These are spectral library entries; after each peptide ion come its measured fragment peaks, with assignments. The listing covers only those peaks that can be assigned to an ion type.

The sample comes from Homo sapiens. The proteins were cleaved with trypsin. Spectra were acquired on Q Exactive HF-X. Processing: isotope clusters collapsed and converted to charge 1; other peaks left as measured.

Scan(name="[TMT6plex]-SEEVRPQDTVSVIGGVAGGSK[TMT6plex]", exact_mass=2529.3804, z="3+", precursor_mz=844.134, peaks={201.124: (4, "int(TV)"), 228.135: (3, "int(IGG)"), 230.171: (30, "cleaved tag"), 288.156: (3, "int(TVS)"), 317.203: (2, "b1+"), 341.146: (3, "int(PQD)"), 376.276: (13, "y1+"), 446.246: (3, "b2+"), 463.308: (4, "y2+"), 520.330: (6, "y3+"), 575.288: (6, "b3+"), 577.352: (20, "y4+"), 648.389: (24, "y5+"), 747.457: (3, "y6+"), 804.481: (6, "y7+"), 813.433: (8, "b5-NH3+"), 830.457: (6, "b5+"), 861.501: (24, "y8+"), 974.586: (9, "y9+"), 1160.685: (2, "y11+"), 1170.597: (28, "b8+"), 1271.645: (4, "b9+"), 1342.719: (5, "a10+"), 1360.802: (4, "y13+"), 1370.711: (7, "b10+"), 1429.750: (7, "a11+"), 1439.734: (9, "b11-H2O+"), 1457.746: (28, "b11+"), 1528.819: (15, "a12+"), 1538.799: (8, "b12-H2O+"), 1556.815: (23, "b12+"), 1641.901: (4, "a13+"), 1669.896: (14, "b13+"), 1726.920: (11, "b14+"), 1783.942: (24, "b15+"), 1855.015: (6, "a16+"), 1883.007: (12, "b16+"), 1954.050: (5, "b17+"), 1956.112: (5, "y18+"), 2085.157: (2, "y19+"), 2530.397: (100, "precursor+")})
Match confidence: confident, 99%

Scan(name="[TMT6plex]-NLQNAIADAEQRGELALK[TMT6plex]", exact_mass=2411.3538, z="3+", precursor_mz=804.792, peaks={101.071: (4, "immonium Q"), 230.170: (58, "cleaved tag"), 316.218: (5, "a1+"), 344.213: (21, "b1+"), 376.276: (26, "y1+"), 429.302: (6, "a2+"), 457.298: (9, "b2+"), 489.359: (8, "y2+"), 560.397: (8, "y3+"), 585.356: (9, "b3+"), 673.481: (5, "y4+"), 699.400: (12, "b4+"), 770.435: (16, "b5+"), 859.546: (7, "y6+"), 883.520: (5, "b6+"), 954.559: (4, "b7+"), 998.620: (3, "y7-NH3+"), 1069.585: (11, "b8+"), 1126.680: (3, "y8-NH3+"), 1143.706: (17, "y8+"), 1269.664: (3, "b10+"), 1343.785: (36, "y10+"), 1458.810: (3, "y11+"), 1642.931: (3, "y13+"), 1713.970: (4, "y14+"), 1828.014: (6, "y15+"), 1924.008: (3, "b16+"), 1938.048: (3, "y16-H2O+"), 1956.074: (5, "y16+"), 2037.092: (3, "b17+"), 2069.156: (4, "y17+"), 2412.365: (100, "precursor+")})
Match confidence: confident, 99%

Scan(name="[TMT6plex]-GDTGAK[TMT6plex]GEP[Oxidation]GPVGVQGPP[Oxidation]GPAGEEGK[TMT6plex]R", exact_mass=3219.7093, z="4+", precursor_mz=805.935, peaks={101.071: (1, "immonium Q"), 175.119: (2, "y1+"), 230.170: (4, "cleaved tag"), 268.130: (1, "int(P[Oxidation]GP)"), 402.219: (3, "b2+"), 424.219: (1, "int(P[Oxidation]GPVG)"), 589.399: (3, "y3+"), 718.441: (3, "y4+"), 801.683: (2, "precursor-NH3++++"), 904.506: (2, "y6+"), 988.582: (4, "b6+"), 1045.609: (2, "b7+"), 1072.596: (4, "y8+"), 1129.617: (3, "y9+"), 1146.653: (5, "a8+"), 1174.648: (19, "b8+"), 1225.639: (1, "y10-NH3+"), 1242.665: (11, "y10+"), 1287.696: (2, "b9+"), 1322.693: (3, "y11-NH3+"), 1339.718: (16, "y11+"), 1344.718: (11, "b10+"), 1396.740: (16, "y12+"), 1441.774: (2, "b11+"), 1507.772: (3, "y13-NH3+"), 1512.845: (5, "a12+"), 1524.798: (5, "y13+"), 1540.839: (8, "b12+"), 1597.861: (18, "b13+"), 1623.868: (2, "y14+"), 1668.936: (4, "a14+"), 1680.888: (6, "y15+"), 1696.931: (7, "b14+"), 1796.994: (1, "a15+"), 1824.988: (7, "b15+"), 1877.009: (2, "y17+"), 1882.011: (8, "b16+"), 2047.081: (7, "y19+"), 2819.511: (2, "y25+"), 3220.721: (100, "precursor+")})
Match confidence: probable, 90%

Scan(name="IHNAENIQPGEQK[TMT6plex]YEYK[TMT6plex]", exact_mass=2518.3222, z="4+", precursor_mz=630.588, peaks={101.071: (6, "immonium Q"), 102.055: (3, "immonium E"), 110.071: (16, "immonium H"), 136.076: (5, "immonium Y"), 155.082: (3, "int(PG)"), 186.087: (2, "int(NA)"), 230.170: (26, "cleaved tag"), 251.150: (12, "b2+"), 252.109: (2, "int(HN)"), 284.125: (2, "int(PGE)"), 315.130: (2, "int(NAE)"), 340.161: (4, "b6++"), 365.193: (9, "b3+"), 376.276: (11, "y1+"), 412.183: (2, "int(QPGE)"), 429.173: (3, "int(NAEN)"), 436.230: (5, "b4+"), 452.189: (2, "int(HNAE)"), 539.339: (11, "y2+"), 565.273: (9, "b5+"), 662.287: (5, "b6-NH3+"), 668.382: (5, "y3+"), 679.316: (35, "b6+"), 764.409: (3, "a7+"), 769.442: (5, "int(PGEQK[TMT6plex])"), 775.376: (2, "b7-NH3+"), 792.398: (8, "b7+"), 831.446: (9, "y4+"), 1188.704: (7, "y5+"), 1299.737: (5, "y6-NH3+"), 1316.762: (7, "y6+"), 1445.806: (5, "y7+"), 1502.827: (14, "y8+"), 1581.862: (2, "y9-H2O+"), 1599.880: (100, "y9+"), 1709.929: (2, "y10-H2O+"), 1710.911: (7, "y10-NH3+")})
Match confidence: confident, 99%